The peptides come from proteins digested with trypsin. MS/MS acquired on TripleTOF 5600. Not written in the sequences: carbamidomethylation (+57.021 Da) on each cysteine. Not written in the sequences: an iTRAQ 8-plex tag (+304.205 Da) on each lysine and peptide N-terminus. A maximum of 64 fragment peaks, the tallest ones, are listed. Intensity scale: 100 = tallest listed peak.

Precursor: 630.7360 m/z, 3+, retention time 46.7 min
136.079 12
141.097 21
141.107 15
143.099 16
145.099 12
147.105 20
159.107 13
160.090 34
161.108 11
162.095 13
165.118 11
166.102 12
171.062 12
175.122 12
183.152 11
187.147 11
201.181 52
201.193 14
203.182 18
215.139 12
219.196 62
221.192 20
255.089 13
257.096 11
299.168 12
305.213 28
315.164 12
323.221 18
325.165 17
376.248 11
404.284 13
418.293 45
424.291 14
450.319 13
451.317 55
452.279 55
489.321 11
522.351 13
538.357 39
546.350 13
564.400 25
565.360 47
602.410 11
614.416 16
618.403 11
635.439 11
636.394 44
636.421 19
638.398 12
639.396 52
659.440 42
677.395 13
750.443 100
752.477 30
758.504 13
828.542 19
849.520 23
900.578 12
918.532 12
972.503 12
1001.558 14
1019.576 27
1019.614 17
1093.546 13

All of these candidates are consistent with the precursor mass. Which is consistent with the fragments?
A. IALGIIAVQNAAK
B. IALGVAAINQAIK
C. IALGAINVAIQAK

Option B. Looking at matched b and y ions, we get 5 for A, 8 for B and 5 for C.

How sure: confident
Explained peaks: tag ion (305.213); b(1) (418.293); y(1) (451.317); y(2) (564.400); b(3) (602.410); y(3)-NH3 (618.403); y(3) (635.439); y(10)-NH3^2 (636.394); b(4) (659.440); b(5) (758.504); b(7) (900.578)